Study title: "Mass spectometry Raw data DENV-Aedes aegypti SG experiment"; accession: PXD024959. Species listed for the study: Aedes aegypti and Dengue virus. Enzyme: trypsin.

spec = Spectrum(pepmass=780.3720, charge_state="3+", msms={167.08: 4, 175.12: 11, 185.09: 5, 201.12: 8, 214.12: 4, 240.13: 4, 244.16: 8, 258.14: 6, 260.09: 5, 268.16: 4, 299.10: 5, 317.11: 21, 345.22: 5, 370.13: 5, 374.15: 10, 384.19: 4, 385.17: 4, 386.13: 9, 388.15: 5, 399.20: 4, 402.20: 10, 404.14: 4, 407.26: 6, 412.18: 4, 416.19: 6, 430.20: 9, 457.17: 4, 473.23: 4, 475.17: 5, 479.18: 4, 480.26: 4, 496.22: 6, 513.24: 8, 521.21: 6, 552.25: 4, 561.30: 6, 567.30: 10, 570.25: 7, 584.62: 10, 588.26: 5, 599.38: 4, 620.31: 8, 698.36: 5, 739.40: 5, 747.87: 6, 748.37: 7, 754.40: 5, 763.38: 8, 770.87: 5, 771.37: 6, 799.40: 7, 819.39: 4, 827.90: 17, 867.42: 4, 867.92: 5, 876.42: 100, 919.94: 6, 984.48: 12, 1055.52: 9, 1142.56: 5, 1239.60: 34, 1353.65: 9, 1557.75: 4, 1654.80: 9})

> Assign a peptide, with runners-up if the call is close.
- SGGDIASPPGFNPSAGQTHSEVAR [almost certain, 99%]

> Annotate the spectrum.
[(876.42, "y17(2+)"), (1239.60, "y12"), (317.11, "b4"), (827.90, "y16(2+)"), (984.48, "y9"), (175.12, "y1"), (402.20, "a5"), (1055.52, "y10"), (1654.80, "y16"), (430.20, "b5"), (1353.65, "y13"), (620.31, "y12(2+)"), (570.25, "b7-H2O"), (799.40, "y7"), (561.30, "y5"), (919.94, "y18(2+)"), (771.37, "y15-NH3(2+) iso1"), (698.36, "y6"), (867.92, "y17-NH3(2+)"), (299.10, "b4-H2O"), (770.87, "y15-NH3(2+)"), (1142.56, "y11"), (588.26, "b7"), (345.22, "y3"), (185.09, "SP internal"), (1557.75, "y15"), (867.42, "y17-H2O(2+)"), (399.20, "PPGF internal"), (412.18, "b5-H2O"), (167.08, "SP-H2O internal"), (819.39, "y16-NH3(2+)")]

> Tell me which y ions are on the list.
y1, y3, y5, y6, y7, y9, y10, y11, y12, y13, y15, y16, y17 and y18.

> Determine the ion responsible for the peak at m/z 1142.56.
Identity of m/z 1142.56: y11 - the last 11 residues (SAGQTHSEVAR), charge 1+.

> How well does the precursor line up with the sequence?
Calculation gives m/z 780.3719, hence an error of +0.2 ppm.

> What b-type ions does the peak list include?
b4, b5 and b7.